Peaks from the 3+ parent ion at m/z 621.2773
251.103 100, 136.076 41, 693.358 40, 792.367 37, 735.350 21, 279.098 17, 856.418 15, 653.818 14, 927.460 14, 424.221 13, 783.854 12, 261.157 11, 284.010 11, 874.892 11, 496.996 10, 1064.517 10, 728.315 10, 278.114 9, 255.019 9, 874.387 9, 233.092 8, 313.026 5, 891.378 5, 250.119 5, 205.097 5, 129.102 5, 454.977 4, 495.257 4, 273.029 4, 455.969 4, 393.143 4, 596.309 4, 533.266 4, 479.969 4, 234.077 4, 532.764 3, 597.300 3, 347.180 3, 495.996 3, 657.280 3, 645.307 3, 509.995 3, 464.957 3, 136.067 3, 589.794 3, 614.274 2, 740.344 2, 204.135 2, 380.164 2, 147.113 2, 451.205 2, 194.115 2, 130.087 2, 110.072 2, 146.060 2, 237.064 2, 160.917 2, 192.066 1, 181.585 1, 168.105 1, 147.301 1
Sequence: N[Deamidated]YNYNQHAYPTAYGGK (0.95)
Modified residues: deamidation on N1; Formula: C84H112N22O27; Calculated monoisotopic mass: 1860.8067 Da; Share of listed intensity explained: 74%
Peak identities: 251.103 a2, 136.076 immonium Y, 693.358 y7, 792.367 y14++, 735.350 y13++, 279.098 b2, 856.418 y8, 653.818 y12++, 927.460 y9, 424.221 y4, 783.854 y14-NH3++, 261.157 y3, 1064.517 y10, 278.114 internal YN, 250.119 internal YN-CO, 129.102 y1-H2O, 495.257 y5, 393.143 b3, 596.309 y6, 533.266 y10++ isotope, 532.764 y10++, 347.180 y7++, 645.307 y12-NH3++, 204.135 y2, 147.113 y1, 451.205 internal NQHA, 130.087 y1-NH3, 110.072 immonium H

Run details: Organism of origin: Homo sapiens. MS/MS fragmentation: HCD.